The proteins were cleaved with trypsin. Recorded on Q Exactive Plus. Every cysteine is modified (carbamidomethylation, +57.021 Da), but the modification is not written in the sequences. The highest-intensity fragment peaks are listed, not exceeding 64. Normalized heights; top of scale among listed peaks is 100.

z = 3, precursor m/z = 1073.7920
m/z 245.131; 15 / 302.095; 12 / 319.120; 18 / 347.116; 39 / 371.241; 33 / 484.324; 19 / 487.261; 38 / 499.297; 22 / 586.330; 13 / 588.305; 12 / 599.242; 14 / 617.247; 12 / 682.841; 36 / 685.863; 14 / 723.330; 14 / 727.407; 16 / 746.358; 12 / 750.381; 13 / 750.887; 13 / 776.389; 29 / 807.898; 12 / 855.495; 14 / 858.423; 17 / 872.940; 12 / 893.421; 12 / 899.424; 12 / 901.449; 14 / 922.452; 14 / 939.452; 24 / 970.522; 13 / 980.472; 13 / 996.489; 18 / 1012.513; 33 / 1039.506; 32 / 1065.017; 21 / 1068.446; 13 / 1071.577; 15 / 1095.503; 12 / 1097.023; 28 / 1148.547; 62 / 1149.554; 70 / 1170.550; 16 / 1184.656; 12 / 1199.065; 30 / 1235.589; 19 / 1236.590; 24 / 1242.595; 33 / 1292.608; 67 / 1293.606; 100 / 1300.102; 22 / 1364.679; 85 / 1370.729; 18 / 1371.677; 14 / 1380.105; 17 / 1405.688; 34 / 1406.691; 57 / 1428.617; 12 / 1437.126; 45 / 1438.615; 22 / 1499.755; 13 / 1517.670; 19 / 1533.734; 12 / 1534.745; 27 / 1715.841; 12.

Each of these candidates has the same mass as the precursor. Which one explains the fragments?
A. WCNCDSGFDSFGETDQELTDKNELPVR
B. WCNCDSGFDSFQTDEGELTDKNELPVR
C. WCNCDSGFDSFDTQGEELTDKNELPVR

Option B, WCNCDSGFDSFQTDEGELTDKNELPVR. Matched b and y ion counts: 17 for A, 24 for B and 19 for C.

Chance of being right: 99%
Fragment assignments: {"1437.126": "y25²⁺", "347.116": "b2", "1242.595": "y22²⁺", "371.241": "y3", "1039.506": "y18²⁺", "1199.065": "y21²⁺", "1097.023": "y19²⁺", "1300.102": "y23²⁺", "484.324": "y4", "1370.729": "y12", "319.120": "a2", "858.423": "y15²⁺", "1380.105": "y24²⁺", "1170.550": "y20²⁺", "727.407": "y6", "1071.577": "y9", "922.452": "y16²⁺", "855.495": "y7", "685.863": "y12²⁺", "970.522": "y8", "750.887": "y13²⁺+i", "1499.755": "y13", "750.381": "y13²⁺", "1428.617": "y25-NH3²⁺", "807.898": "y14²⁺", "1715.841": "y15", "1184.656": "y10", "302.095": "int(DEG)"}
Another precursor seems to contribute: TENGPLQLGSPSAFCSPINR/2 at m/z 1073.02, with y4 499.297, y5 586.330, y6 746.358, y10 1148.547, y11 1235.589, y12 1292.608, y13 1405.688, y14 1533.734